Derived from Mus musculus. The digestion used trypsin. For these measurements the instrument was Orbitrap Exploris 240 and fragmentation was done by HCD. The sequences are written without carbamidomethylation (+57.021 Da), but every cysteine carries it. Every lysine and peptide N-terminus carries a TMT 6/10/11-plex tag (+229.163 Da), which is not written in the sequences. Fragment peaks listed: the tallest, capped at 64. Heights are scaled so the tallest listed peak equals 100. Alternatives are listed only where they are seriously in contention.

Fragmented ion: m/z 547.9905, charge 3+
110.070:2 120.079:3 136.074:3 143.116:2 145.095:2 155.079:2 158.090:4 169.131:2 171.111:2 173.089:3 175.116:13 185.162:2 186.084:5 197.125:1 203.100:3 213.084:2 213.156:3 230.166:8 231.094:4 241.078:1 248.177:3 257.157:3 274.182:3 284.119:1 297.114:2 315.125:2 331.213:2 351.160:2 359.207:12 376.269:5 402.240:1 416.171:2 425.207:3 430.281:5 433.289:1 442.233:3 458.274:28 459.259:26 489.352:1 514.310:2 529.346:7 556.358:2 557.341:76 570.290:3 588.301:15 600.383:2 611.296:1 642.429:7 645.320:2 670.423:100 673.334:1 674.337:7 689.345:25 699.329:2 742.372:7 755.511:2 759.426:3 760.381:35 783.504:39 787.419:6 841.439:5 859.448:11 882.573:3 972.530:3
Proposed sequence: EVVLLVATEGQVR
Reliability: almost certain
Mods: only the fixed ones | Molecular formula: C70[13C]4H129N18[15N]O22 | Error: -10.2 ppm | Share of listed intensity explained: 89% | Backbone bonds with an ion: 12 of 12 | Source protein: Aggrecan core protein (Acan, Q61282) | Taxon: Mus musculus | Observed mass: 1640.950 Da
Peak annotations: b4 = 670.423 | b3 = 557.341 | b5 = 783.504 | y7 = 760.381 | b2 = 458.274 | y4 = 459.259 | y6 = 689.345 | y5 = 588.301 | y1 = 175.116 | b1 = 359.207 | y8 = 859.448 | whole tag = 230.166 | y7-H2O = 742.372 | a3 = 529.346 | a4 = 642.429 | GQ internal = 186.084 | a2 = 430.281 | y8-H2O = 841.439 | y1-NH3 = 158.090 | TE internal = 231.094 | y2-NH3 = 257.157 | y2 = 274.182 | b6 = 882.573 | TE-CO internal = 203.100 | y5-H2O = 570.290 | y4-NH3 = 442.233 | y9 = 972.530 | VL internal = 213.156 | AT internal = 173.089 | VA-CO internal = 143.116 | a5 = 755.511 | VL-CO internal = 185.162 | AT-H2O internal = 155.079 | EGQ-H2O internal = 297.114 | VA internal = 171.111 | TEGQ internal = 416.171 | a1 = 331.213 | AT-CO internal = 145.095 | EGQ internal = 315.125 | TE-H2O internal = 213.084 | y3 = 402.240